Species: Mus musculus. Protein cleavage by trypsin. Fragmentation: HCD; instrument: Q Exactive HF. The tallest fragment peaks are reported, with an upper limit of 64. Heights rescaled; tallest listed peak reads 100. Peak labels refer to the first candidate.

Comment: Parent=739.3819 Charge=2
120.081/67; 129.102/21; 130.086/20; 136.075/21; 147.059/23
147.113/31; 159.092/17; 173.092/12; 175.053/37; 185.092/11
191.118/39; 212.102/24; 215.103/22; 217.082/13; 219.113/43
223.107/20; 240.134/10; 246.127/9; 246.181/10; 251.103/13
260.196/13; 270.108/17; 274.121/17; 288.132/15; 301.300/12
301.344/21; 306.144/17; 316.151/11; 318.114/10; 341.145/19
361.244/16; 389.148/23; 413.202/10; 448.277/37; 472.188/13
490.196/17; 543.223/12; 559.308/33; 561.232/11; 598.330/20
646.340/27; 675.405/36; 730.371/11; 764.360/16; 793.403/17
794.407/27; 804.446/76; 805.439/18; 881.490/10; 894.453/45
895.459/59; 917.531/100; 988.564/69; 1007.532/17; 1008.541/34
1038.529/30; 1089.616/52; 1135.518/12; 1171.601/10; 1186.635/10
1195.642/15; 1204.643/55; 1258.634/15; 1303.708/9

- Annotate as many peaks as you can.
  y(8) 917.531 | y(7) 804.446 | y(9) 988.564 | y(11) 1204.643 | y(10) 1089.616 | b(2) 175.053 | y(4) 448.277 | y(6) 675.405 | y(1) 147.113 | a(2) 147.059 | b(4) 389.148 | internal VD 215.103 | y(1)-H2O 129.102 | y(1)-NH3 130.086 | b(5) 490.196 | b(3) 274.121 | y(3) 361.244 | internal DT 217.082 | b(5)-H2O 472.188 | y(2) 260.196 | b(6)-H2O 543.223 | internal TA 173.092 | b(6) 561.232 | internal VDT 316.151 | prec-H2O++ 730.371 | y(11)-H2O 1186.635 | internal CVD 318.114 | a(3) 246.127 | y(12) 1303.708

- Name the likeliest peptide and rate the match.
  ACVDTALENLSTLK
Probability: 99%
Other candidates: none close

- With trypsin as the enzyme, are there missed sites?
  There are none.

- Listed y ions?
  y1, y2, y3, y4, y6, y7, y8, y9, y10, y11 and y12.